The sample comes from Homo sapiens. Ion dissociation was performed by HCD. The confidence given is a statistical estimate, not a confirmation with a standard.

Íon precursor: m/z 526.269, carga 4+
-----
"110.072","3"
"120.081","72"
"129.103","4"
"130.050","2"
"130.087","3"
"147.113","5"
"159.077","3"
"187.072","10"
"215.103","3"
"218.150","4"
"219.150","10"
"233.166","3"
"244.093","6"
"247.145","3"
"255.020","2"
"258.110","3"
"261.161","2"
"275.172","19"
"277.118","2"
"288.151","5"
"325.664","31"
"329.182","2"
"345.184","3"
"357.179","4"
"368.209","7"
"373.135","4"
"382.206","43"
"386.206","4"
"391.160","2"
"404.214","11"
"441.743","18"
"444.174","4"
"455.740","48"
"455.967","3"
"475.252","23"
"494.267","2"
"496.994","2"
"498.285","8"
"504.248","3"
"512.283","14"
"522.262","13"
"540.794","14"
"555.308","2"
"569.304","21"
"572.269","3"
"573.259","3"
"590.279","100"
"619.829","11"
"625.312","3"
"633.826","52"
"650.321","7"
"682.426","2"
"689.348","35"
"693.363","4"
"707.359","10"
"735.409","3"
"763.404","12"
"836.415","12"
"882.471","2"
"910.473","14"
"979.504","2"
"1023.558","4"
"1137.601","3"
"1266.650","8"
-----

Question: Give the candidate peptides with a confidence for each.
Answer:
1) RMPHQLFIGGEFVDAEGAK - 99%

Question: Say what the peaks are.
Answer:
| m/z | ion |
|---|---|
| 110.072 | imm. H |
| 120.081 | imm. F |
| 129.103 | y_1-H2O |
| 130.087 | y_1-NH3 |
| 147.113 | y_1 |
| 159.077 | GE-CO internal |
| 187.072 | GE internal |
| 215.103 | VD internal |
| 218.150 | y_2 |
| 219.150 | FV-CO internal |
| 233.166 | LF-CO internal |
| 244.093 | GGE internal |
| 247.145 | FV internal |
| 258.110 | AEG internal |
| 261.161 | LF internal |
| 275.172 | y_3 |
| 277.118 | EF internal |
| 288.151 | b_2 |
| 325.664 | b_5++ |
| 357.179 | IGGE internal |
| 373.135 | DAEG internal |
| 382.206 | b_6++ |
| 386.206 | y_4-H2O |
| 391.160 | GGEF internal |
| 404.214 | y_4 |
| 455.740 | b_7++ |
| 475.252 | y_5 |
| 494.267 | a_4 |
| 504.248 | b_4-H2O |
| 512.283 | b_8++ |
| 522.262 | b_4 |
| 540.794 | b_9++ |
| 569.304 | b_10++ |
| 572.269 | y_6-H2O |
| 573.259 | y_6-NH3 |
| 590.279 | y_6 |
| 625.312 | b_11-NH3++ |
| 633.826 | b_11++ |
| 650.321 | b_5 |
| 689.348 | y_7 |
| 707.359 | b_12++ |
| 735.409 | a_6 |
| 763.404 | b_6 |
| 836.415 | y_8 |
| 910.473 | b_7 |
| 1023.558 | b_8 |
| 1137.601 | b_10 |
| 1266.650 | b_11 |